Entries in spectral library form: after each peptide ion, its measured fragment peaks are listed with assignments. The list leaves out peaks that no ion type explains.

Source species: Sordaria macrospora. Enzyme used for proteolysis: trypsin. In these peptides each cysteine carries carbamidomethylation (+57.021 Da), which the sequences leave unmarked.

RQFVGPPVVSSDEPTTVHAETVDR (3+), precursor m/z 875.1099
1225.616(100) = y(11);1398.704(97) = b(13);827.400(82) = y(7);881.498(81) = b(8);1269.659(54) = b(12);
613.312(51) = y(11)++;690.341(45) = y(6);980.567(40) = b(9);588.324(34) = b(5);1643.750(29) = y(15);
926.466(26) = y(8);1027.509(24) = y(9);668.827(23) = y(12)-H2O++;414.203(22) = y(7)++;1128.562(21) = y(10);
853.509(21) = a(8);531.304(21) = b(4);782.430(20) = b(7);343.192(18) = b(6)++;869.109(18) = parent-H2O+++;
619.306(15) = y(5);1469.670(15) = y(13);1067.600(15) = b(10);1354.662(13) = y(12);1556.711(13) = y(14);
1796.908(12) = b(17);869.430(10) = parent-NH3+++;490.266(10) = y(4);1370.701(10) = a(13);952.575(9) = a(9);
967.489(8) = b(18)++;1207.602(7) = y(11)-H2O;677.832(7) = y(12)++;822.381(7) = y(15)++;1049.588(7) = b(10)-H2O;
490.786(6) = b(9)++;1742.825(6) = y(16);1154.637(6) = b(11);514.263(6) = y(9)++;685.378(6) = b(6);
604.308(5) = y(11)-H2O++;1225.099(5) = b(23)++;840.424(5) = b(16)-H2O++;463.737(4) = y(8)++;1336.647(4) = y(12)-H2O;
245.076(4) = internal-DE;419.139(4) = internal-SSDE;290.097(4) = internal-SSD;432.233(4) = b(3);534.306(4) = b(10)++;
1018.500(3) = y(19)++;1768.917(3) = a(17);871.910(3) = y(16)++;1252.632(3) = b(12)-NH3;1697.843(3) = b(16);
1003.006(3) = b(19)++;1381.676(3) = b(13)-NH3;272.087(3) = internal-SSD-H2O;778.858(3) = y(14)++;536.286(3) = internal-PTTVH;
199.108(3) = internal-PT;503.310(3) = a(4);290.146(3) = y(2);285.168(3) = b(2);209.103(3) = internal-HA;
389.165(2) = internal-VSSD;294.182(2) = internal-PPV;389.216(2) = y(3);564.783(2) = y(10)++;505.257(2) = y(9)-H2O++;
601.295(2) = y(5)-H2O
Confidence: 99%

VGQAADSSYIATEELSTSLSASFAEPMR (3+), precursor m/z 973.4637
995.461(100) = y(9);403.212(69) = y(3);837.392(52) = y(7);908.429(50) = y(8);1108.546(42) = y(10);
532.255(38) = y(4);1195.581(35) = y(11);750.360(31) = y(6);992.468(29) = b(10);1383.659(29) = y(13);
603.292(27) = y(5);1296.627(21) = y(12);1063.506(20) = b(11);879.382(17) = b(9);1275.584(15) = b(13)-H2O;
1146.539(14) = b(12)-H2O;1423.632(13) = b(14) iso1;1535.711(10) = b(15);285.156(10) = b(3);861.375(8) = b(9)-H2O;
360.139(8) = internal-TEE;1422.628(8) = b(14);1404.618(7) = b(14)-H2O;542.254(7) = b(6);386.185(7) = y(3)-NH3;
427.230(7) = b(5);1045.487(6) = b(11)-H2O;1164.561(6) = b(12);431.176(6) = internal-ATEE;259.092(6) = internal-EE;
716.320(6) = b(8);356.194(5) = b(4);1293.602(5) = b(13);629.292(5) = b(7);231.098(4) = internal-TE;
977.444(4) = y(9)-H2O;819.375(4) = y(7)-H2O;1365.641(4) = y(13)-H2O;514.248(4) = y(4)-H2O;473.222(4) = internal-TEEL;
975.444(3) = b(10)-NH3;1177.560(3) = y(11)-H2O;201.124(3) = internal-LS;257.124(2) = internal-GQA;213.087(2) = internal-TE-H2O;
890.415(2) = y(8)-H2O;698.315(2) = b(8)-H2O;328.159(2) = internal-GQAA;258.108(2) = internal-AAD;1276.565(2) = b(13)-NH3;
1178.544(2) = y(11)-NH3;241.081(1) = internal-EE-H2O;1625.772(1) = y(15);410.205(1) = b(5)-NH3
Confidence: 99%

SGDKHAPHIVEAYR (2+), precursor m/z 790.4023
984.528(100) = y(8);1055.565(36) = y(9);507.231(29) = b(5)-H2O;596.279(25) = b(6);1192.628(17) = y(10);
660.861(9) = y(11)++;209.103(8) = internal-HA;637.331(6) = y(5);568.285(6) = a(6);596.815(6) = y(10)++;
110.070(5) = imm(H);409.218(5) = y(3);578.269(4) = b(6)-H2O;887.472(4) = y(7);750.414(4) = y(6);
337.196(3) = internal-KHA;175.119(3) = y(1);781.399(3) = parent-H2O++;525.243(2) = b(5);538.264(2) = y(4);
943.473(2) = b(9);388.184(2) = b(4);244.129(2) = internal-DK;1042.548(2) = b(10);492.768(2) = y(8)++;
181.108(1) = internal-HA-CO;967.507(1) = y(8)-NH3;235.118(1) = internal-PH;497.248(1) = a(5)
Confidence: 99%

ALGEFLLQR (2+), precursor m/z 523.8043
862.479(100) = y(7);157.133(98) = a(2);86.097(53) = imm(L/I);676.414(47) = y(5);185.128(31) = b(2);
529.346(22) = y(4);416.261(20) = y(3);242.150(13) = b(3);175.119(11) = y(1);303.177(10) = y(2);
805.454(9) = y(6);120.081(8) = imm(F);187.071(8) = internal-GE;334.140(7) = internal-GEF;286.151(4) = y(2)-NH3;
447.224(4) = internal-LGEF;171.113(3) = internal-LG;300.154(3) = internal-LGE;371.192(3) = b(4);399.235(3) = y(3)-NH3;
343.198(3) = a(4);159.076(3) = internal-GE-CO;844.466(3) = y(7)-H2O;261.160(3) = internal-FL;845.456(3) = y(7)-NH3;
233.165(2) = internal-FL-CO;102.055(1) = imm(E)
Confidence: 99%

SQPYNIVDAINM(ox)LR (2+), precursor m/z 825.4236
947.500(100) = y(8);375.166(77) = internal-PYN;848.425(71) = y(7);1174.621(54) = y(10);883.496(40) = y(8)-CH4SO;
733.401(40) = y(6);1434.727(38) = y(12);216.098(38) = b(2);136.076(35) = imm(Y);175.119(33) = y(1);
233.129(31) = internal-PY-CO;261.123(22) = internal-PY;1060.587(21) = y(9);784.434(17) = y(7)-CH4SO;488.249(16) = internal-PYNI;
662.370(14) = y(5);669.406(14) = y(6)-CH4SO;717.868(11) = y(12)++;549.280(9) = y(4);199.072(7) = b(2)-NH3;
129.112(6) = imm(R)
Confidence: 99%